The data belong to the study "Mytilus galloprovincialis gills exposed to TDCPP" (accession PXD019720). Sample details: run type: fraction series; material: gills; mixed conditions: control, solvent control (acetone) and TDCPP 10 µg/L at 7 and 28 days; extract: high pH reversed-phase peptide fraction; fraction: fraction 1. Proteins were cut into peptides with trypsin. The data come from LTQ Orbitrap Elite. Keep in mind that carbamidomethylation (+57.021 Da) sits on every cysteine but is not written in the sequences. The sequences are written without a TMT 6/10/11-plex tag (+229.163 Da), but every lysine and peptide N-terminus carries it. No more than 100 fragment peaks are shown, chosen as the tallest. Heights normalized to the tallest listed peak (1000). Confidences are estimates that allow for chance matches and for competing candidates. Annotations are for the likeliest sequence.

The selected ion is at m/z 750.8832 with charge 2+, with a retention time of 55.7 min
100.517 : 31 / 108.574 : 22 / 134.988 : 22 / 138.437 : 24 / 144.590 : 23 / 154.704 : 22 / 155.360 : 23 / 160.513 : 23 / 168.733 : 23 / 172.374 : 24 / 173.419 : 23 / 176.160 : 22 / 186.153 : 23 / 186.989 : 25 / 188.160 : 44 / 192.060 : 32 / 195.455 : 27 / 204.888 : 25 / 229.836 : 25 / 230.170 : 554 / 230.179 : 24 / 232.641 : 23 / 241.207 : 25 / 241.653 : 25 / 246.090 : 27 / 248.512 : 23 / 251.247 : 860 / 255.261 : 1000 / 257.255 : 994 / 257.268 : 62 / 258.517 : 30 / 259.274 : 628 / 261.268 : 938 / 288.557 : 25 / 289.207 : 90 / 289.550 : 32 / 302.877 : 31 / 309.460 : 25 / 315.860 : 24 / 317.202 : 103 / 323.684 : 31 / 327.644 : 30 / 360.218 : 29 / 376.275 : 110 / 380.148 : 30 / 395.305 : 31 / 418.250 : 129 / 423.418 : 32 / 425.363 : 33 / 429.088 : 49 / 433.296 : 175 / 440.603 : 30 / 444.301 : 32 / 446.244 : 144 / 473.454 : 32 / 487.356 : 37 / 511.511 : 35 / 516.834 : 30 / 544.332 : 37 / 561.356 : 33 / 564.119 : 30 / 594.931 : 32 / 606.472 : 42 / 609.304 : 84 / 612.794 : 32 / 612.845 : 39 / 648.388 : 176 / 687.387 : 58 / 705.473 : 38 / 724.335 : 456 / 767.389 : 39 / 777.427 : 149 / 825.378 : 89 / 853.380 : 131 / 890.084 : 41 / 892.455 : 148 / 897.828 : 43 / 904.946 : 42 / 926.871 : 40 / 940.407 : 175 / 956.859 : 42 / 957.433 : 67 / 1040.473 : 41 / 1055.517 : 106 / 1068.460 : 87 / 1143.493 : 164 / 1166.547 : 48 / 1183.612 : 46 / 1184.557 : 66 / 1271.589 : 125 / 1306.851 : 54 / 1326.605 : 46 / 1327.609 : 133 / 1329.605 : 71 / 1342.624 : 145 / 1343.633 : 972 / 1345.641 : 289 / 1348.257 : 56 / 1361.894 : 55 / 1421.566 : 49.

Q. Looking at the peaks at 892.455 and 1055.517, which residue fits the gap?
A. Gap: 163.062 | Match: tyrosine (Y) | Residue mass: 163.063

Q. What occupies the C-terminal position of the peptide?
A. K, that is, lysine.

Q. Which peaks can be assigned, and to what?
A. 376.275 is y1+ +K; 433.296 is y2+ +G; 561.356 is y3+ +Q; 648.388 is y4+ +S; 777.427 is y5+ +E; 892.455 is y6+ +D; 1055.517 is y7+ +Y; 1184.557 is y8+ +E; 317.202 is b1+ +S; 446.244 is b2+ +E; 609.304 is b3+ +Y; 724.335 is b4+ +D; 853.380 is b5+ +E; 940.407 is b6+ +S; 1068.460 is b7+ +Q; 544.332 is y3-NH3+; 1166.547 is y8-H2O+; 289.207 is a1+; 418.250 is a2+; 825.378 is a5+; 1040.473 is a7+; 230.170 is cleaved tag

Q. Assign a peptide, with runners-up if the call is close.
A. SEYDESQGK
Confidence in the match: confident, 99%